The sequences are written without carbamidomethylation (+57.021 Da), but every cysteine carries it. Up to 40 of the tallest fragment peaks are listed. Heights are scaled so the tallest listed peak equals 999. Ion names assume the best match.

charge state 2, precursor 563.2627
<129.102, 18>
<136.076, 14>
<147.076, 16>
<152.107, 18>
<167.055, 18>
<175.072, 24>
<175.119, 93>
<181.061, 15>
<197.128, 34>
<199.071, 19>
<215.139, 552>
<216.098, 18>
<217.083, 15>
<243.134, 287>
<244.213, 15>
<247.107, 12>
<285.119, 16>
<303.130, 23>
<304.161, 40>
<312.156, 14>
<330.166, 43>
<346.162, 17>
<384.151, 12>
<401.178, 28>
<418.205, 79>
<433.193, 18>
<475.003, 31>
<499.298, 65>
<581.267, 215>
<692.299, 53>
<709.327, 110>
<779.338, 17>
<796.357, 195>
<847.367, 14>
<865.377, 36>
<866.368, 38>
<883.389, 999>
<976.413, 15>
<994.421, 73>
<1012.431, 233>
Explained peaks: 175.12 is y1 +R; 304.16 is y2 +E; 418.21 is y3 +N; 581.27 is y4 +Y; 709.33 is y5 +Q; 796.36 is y6 +S; 883.39 is y7 +S; 1012.43 is y8 +E; 243.13 is b2 +LE; 330.17 is b3 +S; 401.18 is y3-NH3; 692.30 is y5-NH3; 346.16 is y5-H2O²⁺; 779.34 is y6-NH3; 865.38 is y7-H2O; 866.37 is y7-NH3; 433.19 is y7-H2O²⁺; 994.42 is y8-H2O; 312.16 is b3-H2O; 215.14 is a2; 147.08 is int. SS-CO; 175.07 is int. SS; 199.07 is int. ES-H2O; 216.10 is int. SQ; 217.08 is int. ES; 285.12 is int. SSQ-H2O; 303.13 is int. SSQ; 136.08 is imm. Y
Best hit: LESSQYNER
Assignment confidence: high
Chemical formula: C46H72N14O19 | Calculated mass: 1124.5098 Da | Error: +0.9 ppm | Share of listed intensity explained: 92% | Bond coverage: 8 of 8 | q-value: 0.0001 | Protein match: Galactokinase, putative (EHI_094100, C4LYJ7) | Protein's organism: Entamoeba histolytica | Neutral mass: 1124.511 Da | Residues whose order the peaks leave open: none

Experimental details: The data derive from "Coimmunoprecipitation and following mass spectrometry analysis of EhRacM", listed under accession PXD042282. The biological source of the sample is Entamoeba histolytica HM-1:IMSS. Conditions of this sample: strain: HM-1:IMSS; material: trophozoites; genotype: empty vector (pEhEx-HA mock); treatment: DSP crosslinking; medium: BIS medium; extract: anti-HA co-immunoprecipitation eluate. The protease here was trypsin. Which instrument? Orbitrap Fusion Lumos.